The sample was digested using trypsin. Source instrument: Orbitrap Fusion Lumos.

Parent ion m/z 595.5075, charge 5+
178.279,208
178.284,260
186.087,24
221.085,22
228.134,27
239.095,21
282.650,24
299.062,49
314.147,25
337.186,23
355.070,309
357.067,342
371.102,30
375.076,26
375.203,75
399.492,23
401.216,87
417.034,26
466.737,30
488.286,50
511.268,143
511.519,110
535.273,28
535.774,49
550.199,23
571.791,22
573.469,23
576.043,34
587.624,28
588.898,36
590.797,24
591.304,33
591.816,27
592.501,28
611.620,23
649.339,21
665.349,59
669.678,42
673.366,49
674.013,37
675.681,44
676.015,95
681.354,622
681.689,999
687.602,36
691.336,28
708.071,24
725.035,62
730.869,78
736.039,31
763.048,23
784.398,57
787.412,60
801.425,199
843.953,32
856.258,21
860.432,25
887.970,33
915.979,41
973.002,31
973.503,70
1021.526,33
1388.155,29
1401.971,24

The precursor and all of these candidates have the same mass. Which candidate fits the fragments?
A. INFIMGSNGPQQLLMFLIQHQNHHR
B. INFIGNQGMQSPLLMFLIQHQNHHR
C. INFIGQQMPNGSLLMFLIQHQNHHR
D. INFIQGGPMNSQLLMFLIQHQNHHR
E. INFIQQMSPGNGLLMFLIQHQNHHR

It's C: INFIGQQMPNGSLLMFLIQHQNHHR. Matched b and y ions by option: 10 for A, 10 for B, 17 for C, 11 for D and 10 for E.

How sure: 0.99
Ion assignments: y5 = 691.34, y8++ = 535.27, y9++ = 591.82, y10++ = 665.35, y11++ = 730.87, y12++ = 787.41, y13++ = 843.95, y15++ = 915.98, y16++ = 973.00, y17++ = 1021.53, y17+++ = 681.35, y18+++ = 725.04, b2 = 228.13, b3 = 375.20, b4 = 488.29, b6 = 673.37, b7 = 801.43, b7-NH3 = 784.40, int. GQQ = 314.15, y17+++ 13C = 681.69, y16++ 13C = 973.50